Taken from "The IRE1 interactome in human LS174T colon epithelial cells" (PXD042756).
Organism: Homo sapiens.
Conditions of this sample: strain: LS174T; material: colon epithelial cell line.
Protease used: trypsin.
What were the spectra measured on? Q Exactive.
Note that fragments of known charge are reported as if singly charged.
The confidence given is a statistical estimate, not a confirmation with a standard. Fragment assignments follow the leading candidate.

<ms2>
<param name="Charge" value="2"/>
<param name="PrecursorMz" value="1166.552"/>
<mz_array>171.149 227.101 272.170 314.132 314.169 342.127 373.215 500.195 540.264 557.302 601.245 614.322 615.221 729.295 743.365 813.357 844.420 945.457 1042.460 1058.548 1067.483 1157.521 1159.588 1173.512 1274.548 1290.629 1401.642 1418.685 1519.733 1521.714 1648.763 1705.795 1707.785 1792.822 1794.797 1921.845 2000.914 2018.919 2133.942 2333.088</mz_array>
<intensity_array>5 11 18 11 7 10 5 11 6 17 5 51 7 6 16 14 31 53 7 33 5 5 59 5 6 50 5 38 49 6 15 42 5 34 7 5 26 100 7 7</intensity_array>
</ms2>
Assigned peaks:
mz,ion
272.170,y2 +PR
373.215,y3 +T
557.302,y5 +PS
614.322,y6 +G
743.365,y7 +E
945.457,y9 +TT
1058.548,y10 +L
1159.588,y11 +T
1290.629,y12 +M
1418.685,y13 +Q
1519.733,y14 +T
1648.763,y15 +E
1705.795,y16 +G
1792.822,y17 +S
2018.919,y19 +PE
2133.942,y20 +D
1067.483,y20++
314.169,b3 +VVD
540.264,b5 +PE
813.357,b8 +SGE
1042.460,b10 +TQ
1173.512,b11 +M
1274.548,b12 +T
2000.914,y19-H2O
171.149,a2
227.101,internal PE
314.132,internal PES
342.127,internal DPE
500.195,internal PESGE
601.245,internal PESGET
Top hit: VVDPESGETQMTLTTEGPSTPR, near certain, 99%
Matched intensity: 90% | Organism: Homo sapiens | Cleavage: one end was not made by the enzyme | Residues whose order the peaks leave open: P4-E5, P18-S19, P21-R22